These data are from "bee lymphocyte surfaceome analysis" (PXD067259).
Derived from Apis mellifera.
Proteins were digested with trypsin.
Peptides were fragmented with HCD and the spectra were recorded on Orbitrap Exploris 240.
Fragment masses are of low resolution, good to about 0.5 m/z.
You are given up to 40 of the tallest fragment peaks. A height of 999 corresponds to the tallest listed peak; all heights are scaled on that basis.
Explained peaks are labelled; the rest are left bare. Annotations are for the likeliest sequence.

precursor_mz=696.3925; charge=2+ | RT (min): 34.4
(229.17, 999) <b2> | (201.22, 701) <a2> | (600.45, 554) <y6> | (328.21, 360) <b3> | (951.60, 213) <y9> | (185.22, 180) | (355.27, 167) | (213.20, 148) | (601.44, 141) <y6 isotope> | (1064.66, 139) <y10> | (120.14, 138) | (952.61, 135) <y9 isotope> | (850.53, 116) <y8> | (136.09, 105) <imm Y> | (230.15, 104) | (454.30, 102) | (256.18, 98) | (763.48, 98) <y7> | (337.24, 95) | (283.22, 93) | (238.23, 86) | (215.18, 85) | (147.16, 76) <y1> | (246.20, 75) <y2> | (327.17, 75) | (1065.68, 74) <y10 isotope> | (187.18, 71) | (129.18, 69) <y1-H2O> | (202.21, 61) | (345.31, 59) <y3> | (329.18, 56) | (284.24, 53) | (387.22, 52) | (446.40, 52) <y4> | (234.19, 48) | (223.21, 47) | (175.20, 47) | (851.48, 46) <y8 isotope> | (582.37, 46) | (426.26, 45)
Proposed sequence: DLVITSYPGTVVK
Estimated confidence: 99%
Lower-ranked matches: -
Mods: none; Calculated monoisotopic mass: 1390.7708 Da; Mass error: -0.2 ppm; Intensity explained: 68%; Bonds covered: 10 of 12; Taxon: Apis mellifera; Precursor neutral mass: 1390.770 Da; Order taken from the database: D1-L2, P8-G9